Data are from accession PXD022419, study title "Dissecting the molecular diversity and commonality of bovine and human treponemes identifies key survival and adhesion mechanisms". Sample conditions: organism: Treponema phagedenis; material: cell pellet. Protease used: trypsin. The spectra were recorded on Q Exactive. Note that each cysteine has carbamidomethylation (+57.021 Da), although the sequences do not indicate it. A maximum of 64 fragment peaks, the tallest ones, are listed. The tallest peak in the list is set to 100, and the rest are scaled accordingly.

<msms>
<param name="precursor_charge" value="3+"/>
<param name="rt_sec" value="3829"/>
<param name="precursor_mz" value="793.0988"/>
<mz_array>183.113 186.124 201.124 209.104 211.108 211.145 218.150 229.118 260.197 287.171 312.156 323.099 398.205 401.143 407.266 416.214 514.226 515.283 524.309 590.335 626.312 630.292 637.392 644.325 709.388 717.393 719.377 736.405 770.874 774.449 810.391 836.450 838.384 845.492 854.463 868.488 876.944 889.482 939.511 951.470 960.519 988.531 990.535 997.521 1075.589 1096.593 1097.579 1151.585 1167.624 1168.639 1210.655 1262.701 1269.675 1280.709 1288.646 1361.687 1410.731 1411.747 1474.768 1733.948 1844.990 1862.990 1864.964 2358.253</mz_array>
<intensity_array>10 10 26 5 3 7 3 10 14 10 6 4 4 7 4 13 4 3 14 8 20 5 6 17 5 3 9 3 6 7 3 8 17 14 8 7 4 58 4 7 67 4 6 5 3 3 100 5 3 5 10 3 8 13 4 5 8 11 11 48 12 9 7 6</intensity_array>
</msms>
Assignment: EVTGKEPLIEAIHAGLECGIIK
Chance of being right: 0.99
Other candidates: none in contention
Mods: only the fixed ones; Calculated monoisotopic mass: 2376.2723 Da; Cleavages seen: 13 of 21; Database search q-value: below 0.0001; Residues whose order the peaks leave open: E1-V2, T3-K5, P7-L8, G15-L16, C18-I20, I21-K22
Marked peaks: 1097.579: y10, 960.519: y9, 889.482: y8, 1733.948: y16, 201.124: a2, 626.312: b6-H2O, 644.325: b6, 524.309: int PLIEA, 260.197: y2, 1280.709: b12, 416.214: int TGKE, 1844.990: y17-H2O, 1210.655: y11, 229.118: b2, 186.124: int GK, 287.171: int TGK, 719.377: y6, 1862.990: y17, 854.463: b8, 836.450: b8-H2O, 590.335: y5, 1410.731: y13, 211.145: int PL, 637.392: int PLIEAI, 312.156: b3-H2O, 709.388: b13++, 209.104: int HA, 1167.624: b11, 1262.701: b12-H2O, 211.108: b2-H2O, 1096.593: b10, 515.283: b5